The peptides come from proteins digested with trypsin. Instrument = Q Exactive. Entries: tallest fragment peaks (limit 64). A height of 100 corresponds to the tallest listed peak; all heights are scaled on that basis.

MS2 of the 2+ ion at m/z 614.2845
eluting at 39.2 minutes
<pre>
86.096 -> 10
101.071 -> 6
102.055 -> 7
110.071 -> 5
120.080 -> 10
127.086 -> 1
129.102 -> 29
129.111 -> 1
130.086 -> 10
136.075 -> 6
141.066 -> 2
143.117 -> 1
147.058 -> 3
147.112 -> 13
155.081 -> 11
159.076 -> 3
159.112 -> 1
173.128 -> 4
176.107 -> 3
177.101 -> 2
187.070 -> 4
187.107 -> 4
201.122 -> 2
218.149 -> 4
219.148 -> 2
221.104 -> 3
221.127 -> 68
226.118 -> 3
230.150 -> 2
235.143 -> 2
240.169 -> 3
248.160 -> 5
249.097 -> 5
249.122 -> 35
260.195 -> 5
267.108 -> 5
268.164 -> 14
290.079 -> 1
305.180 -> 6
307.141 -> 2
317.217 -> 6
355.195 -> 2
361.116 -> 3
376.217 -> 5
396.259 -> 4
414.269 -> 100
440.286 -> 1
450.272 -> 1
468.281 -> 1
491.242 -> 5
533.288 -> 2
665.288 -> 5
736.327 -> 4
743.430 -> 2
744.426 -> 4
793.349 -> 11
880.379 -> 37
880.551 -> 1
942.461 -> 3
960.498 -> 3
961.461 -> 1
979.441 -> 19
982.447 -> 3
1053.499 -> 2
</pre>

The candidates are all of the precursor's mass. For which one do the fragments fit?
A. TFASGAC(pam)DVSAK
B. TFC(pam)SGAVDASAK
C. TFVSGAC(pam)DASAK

Answer: C

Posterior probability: 0.90
Fragment ions:
221.127 a2+
880.379 y9+
249.122 b2+
129.102 y1-H2O+
979.441 y10+
147.112 y1+
793.349 y8+
120.080 Imm-F
130.086 y1-NH3+
305.180 y3+
491.242 y5+
665.288 y6+
376.217 y4+
187.070 int(DA)
736.327 y7+
218.149 y2+
187.107 int(VS)
159.076 int(AS)
361.116 int(AC(pam)D)
201.122 y2-NH3+
141.066 int(AS-H2O)
159.112 int(VS-CO)
290.079 int(C(pam)D)